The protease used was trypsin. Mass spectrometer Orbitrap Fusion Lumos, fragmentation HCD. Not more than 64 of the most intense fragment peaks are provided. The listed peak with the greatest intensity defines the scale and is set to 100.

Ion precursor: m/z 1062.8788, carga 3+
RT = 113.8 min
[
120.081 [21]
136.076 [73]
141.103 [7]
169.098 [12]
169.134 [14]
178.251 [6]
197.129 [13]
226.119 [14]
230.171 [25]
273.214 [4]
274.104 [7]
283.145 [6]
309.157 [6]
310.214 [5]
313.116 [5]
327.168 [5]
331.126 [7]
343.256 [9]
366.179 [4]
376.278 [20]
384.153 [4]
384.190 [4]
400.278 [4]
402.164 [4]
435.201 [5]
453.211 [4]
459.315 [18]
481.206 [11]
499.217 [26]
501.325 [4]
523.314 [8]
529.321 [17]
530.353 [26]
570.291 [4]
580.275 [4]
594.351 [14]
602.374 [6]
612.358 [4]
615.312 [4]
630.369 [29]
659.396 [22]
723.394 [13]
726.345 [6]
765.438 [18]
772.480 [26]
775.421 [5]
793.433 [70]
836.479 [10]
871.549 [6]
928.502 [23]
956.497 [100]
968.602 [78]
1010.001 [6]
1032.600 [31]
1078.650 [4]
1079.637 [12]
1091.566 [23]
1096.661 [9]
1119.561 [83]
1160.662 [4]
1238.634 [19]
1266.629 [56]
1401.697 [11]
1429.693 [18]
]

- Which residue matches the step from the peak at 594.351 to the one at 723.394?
  Measured gap 129.043 versus residue mass 129.043: a match to glutamate (E).

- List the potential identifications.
  (tmt)-LGETYYYFYPAGTGDVQPVLEAM(ox)K(tmt)
P(correct): 99%

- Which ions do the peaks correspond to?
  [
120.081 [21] [immonium F]
136.076 [73] [immonium Y]
141.103 [7] [internal PA-CO]
169.098 [12] [internal PA]
169.134 [14] [internal PV-CO]
178.251 [6] [n/a]
197.129 [13] [internal PV]
226.119 [14] [internal QP]
230.171 [25] [whole tag]
273.214 [4] [n/a]
274.104 [7] [internal TGD]
283.145 [6] [n/a]
309.157 [6] [n/a]
310.214 [5] [internal PVL]
313.116 [5] [n/a]
327.168 [5] [internal PAGT]
331.126 [7] [internal GTGD]
343.256 [9] [b1]
366.179 [4] [n/a]
376.278 [20] [y1]
384.153 [4] [n/a]
384.190 [4] [internal PAGTG]
400.278 [4] [b2]
402.164 [4] [n/a]
435.201 [5] [n/a]
453.211 [4] [n/a]
459.315 [18] [y2-CH4SO]
481.206 [11] [n/a]
499.217 [26] [internal PAGTGD]
501.325 [4] [a3]
523.314 [8] [y2]
529.321 [17] [b3]
530.353 [26] [y3-CH4SO]
570.291 [4] [n/a]
580.275 [4] [n/a]
594.351 [14] [y3]
602.374 [6] [a4]
612.358 [4] [b4-H2O]
615.312 [4] [n/a]
630.369 [29] [b4]
659.396 [22] [y4-CH4SO]
723.394 [13] [y4]
726.345 [6] [n/a]
765.438 [18] [a5]
772.480 [26] [y5-CH4SO]
775.421 [5] [b5-H2O]
793.433 [70] [b5]
836.479 [10] [y5]
871.549 [6] [y6-CH4SO]
928.502 [23] [a6]
956.497 [100] [b6]
968.602 [78] [y7-CH4SO]
1010.001 [6] [n/a]
1032.600 [31] [y7]
1078.650 [4] [n/a]
1079.637 [12] [n/a]
1091.566 [23] [a7]
1096.661 [9] [y8-CH4SO]
1119.561 [83] [b7]
1160.662 [4] [y8]
1238.634 [19] [a8]
1266.629 [56] [b8]
1401.697 [11] [a9]
1429.693 [18] [b9]
]